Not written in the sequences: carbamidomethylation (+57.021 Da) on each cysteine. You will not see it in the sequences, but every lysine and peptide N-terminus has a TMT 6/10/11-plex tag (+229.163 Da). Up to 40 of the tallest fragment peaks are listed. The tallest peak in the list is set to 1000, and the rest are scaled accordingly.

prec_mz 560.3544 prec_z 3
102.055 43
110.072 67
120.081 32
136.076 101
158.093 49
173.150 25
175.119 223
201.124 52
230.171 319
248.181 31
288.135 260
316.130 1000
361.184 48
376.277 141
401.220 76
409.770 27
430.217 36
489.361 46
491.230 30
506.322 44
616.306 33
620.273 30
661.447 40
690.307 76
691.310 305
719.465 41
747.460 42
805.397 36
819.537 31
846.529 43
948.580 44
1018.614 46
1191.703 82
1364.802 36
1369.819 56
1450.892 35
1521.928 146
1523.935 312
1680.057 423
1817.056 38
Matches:
1. CKVTATALK, 90%
PTMs: only the fixed ones
Explained intensity: 16%
Cleavages seen: 5 of 8
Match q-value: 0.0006
Measured neutral mass: 1678.041 Da
Residues whose order the peaks leave open: C1-K2, T4-A5, T6-A7
Annotated peaks: 230.171 = whole tag, 376.277 = y1, 489.361 = y2, 661.447 = y4, 719.465 = a2, 747.460 = b2, 846.529 = b3, 1018.614 = b5

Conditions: Origin (species): Homo sapiens. Protein cleavage by trypsin. Instrument | Q Exactive HF-X. Peaks come from MaxQuant's processed lists, in which most multiply charged fragments are given as 1+.